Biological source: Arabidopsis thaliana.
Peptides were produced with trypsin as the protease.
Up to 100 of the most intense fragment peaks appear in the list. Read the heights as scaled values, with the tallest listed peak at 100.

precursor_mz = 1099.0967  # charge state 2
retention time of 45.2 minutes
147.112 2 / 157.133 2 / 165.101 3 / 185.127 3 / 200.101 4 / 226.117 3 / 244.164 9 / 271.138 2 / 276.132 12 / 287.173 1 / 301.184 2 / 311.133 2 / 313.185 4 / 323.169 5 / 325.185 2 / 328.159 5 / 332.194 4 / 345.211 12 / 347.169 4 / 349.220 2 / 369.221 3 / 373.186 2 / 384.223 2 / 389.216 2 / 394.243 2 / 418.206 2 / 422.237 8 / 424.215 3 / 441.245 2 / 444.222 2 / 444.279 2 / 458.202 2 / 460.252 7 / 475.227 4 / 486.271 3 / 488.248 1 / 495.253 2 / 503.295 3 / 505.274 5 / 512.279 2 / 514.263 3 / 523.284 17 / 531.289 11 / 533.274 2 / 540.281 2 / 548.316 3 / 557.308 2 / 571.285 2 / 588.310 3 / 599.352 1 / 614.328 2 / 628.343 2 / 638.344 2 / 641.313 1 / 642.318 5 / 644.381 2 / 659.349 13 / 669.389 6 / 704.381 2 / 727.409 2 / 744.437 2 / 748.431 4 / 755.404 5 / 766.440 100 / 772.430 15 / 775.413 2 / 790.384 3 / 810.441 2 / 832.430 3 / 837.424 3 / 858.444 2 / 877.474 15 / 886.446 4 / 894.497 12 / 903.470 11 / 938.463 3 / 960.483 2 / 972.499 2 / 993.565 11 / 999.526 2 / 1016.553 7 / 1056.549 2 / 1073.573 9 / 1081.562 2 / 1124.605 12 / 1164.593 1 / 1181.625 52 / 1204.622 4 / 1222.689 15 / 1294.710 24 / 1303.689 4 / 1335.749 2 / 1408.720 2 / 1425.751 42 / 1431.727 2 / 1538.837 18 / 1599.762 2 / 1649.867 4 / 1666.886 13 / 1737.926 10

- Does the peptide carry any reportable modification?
  None to report.

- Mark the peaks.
  y1 +K 147.112, y2 +P 244.164, y3 +T 345.211, y4 +V 444.279, y6 +PQ 669.389, y7 +P 766.440, y8 +Q 894.497, y9 +V 993.565, y10 +M 1124.605, y11 +G 1181.625, y12 +L 1294.710, y13 +M 1425.751, y14 +I 1538.837, y15 +Q 1666.886, y16 +A 1737.926, b2 +AL 185.127, b3 +F 332.194, b4 +Q 460.252, b5 +A 531.289, b6 +Q 659.349, b7 +I 772.430, b8 +M 903.470, b9 +L 1016.553, b10 +G 1073.573, b11 +M 1204.622, b12 +V 1303.689, b13 +Q 1431.727, y7-H2O 748.431, y8-NH3 877.474, y11-NH3 1164.593, y13-NH3 1408.720, y15-NH3 1649.867, b5-NH3 514.263, b6-NH3 642.318, b7-NH3 755.404, b8-NH3 886.446, b9-NH3 999.526, b10-NH3 1056.549, a2 157.133, a5 503.295, a7 744.437, internal QA 200.101, internal QP 226.117, internal FQ 276.132, internal AQI 313.185, internal QPP 323.169, internal VQP 325.185, internal QAQ 328.159, internal FQA 347.169, internal QIM 373.186, internal LFQ 389.216, internal VQPP 422.237, internal QAQI 441.245, internal AQIM 444.222, internal FQAQ 475.227, internal QIML 486.271, internal PPQVT 523.284

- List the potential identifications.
  ALFQAQIMLGMVQPPQVTPK
Reliability: 99%
Also possible: none close

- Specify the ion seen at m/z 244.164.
  The signal at m/z 244.164 is annotated y2: the last 2 residues (PK), charge 1+.

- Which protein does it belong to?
  ESP1 (AXX17_At1g68120, A0A178W8Y4), residues 55 to 74; the same sequence is also encoded elsewhere (other genes: 1).

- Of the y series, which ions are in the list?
  y1, y2, y3, y4, y6, y7, y8, y9, y10, y11, y12, y13, y14, y15 and y16.

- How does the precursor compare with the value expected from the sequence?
  Referenced to the computed m/z of 1099.0972, the error is -0.5 ppm.